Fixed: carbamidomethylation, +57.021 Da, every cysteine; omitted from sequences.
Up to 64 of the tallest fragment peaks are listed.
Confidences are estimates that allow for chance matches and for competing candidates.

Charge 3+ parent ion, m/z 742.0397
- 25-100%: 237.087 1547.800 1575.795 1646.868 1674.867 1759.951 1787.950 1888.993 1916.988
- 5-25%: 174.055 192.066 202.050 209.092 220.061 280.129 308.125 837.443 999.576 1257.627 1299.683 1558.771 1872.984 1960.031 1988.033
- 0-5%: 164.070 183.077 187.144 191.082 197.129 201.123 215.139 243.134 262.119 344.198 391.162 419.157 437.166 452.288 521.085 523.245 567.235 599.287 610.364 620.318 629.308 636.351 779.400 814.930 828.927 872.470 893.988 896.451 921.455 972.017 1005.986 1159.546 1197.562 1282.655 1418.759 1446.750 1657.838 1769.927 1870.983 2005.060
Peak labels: a2 (187.144), b2-H2O (197.129), b2 (215.139), y1 (237.087), int. IE (243.134), y2 (308.125), b3-H2O (344.198), y3-H2O (419.157), y3 (437.166), b13-H2O++ (779.400), b14-H2O++ (828.927), b8 (999.576), b11-NH3 (1282.655), b11 (1299.683), a12 (1418.759), b12 (1446.750), a13 (1547.800), b13-NH3 (1558.771), b13 (1575.795), a14 (1646.868), b14-NH3 (1657.838), b14 (1674.867), a15 (1759.951), b15-H2O (1769.927), b15 (1787.950), a16 (1888.993), b16 (1916.988), a17 (1960.031), b17 (1988.033)
Best hit: ITFPIRRDNGEFEVIEAW(+31.99) (0.90)
Mods: dioxidation on W18
Calculated monoisotopic mass: 2223.0960 Da
Bonds covered: 9 of 17
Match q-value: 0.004
Organism: Caenorhabditis elegans
Observed mass: 2223.097 Da

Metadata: Species of origin: Caenorhabditis elegans. The proteins were cleaved with chymotrypsin.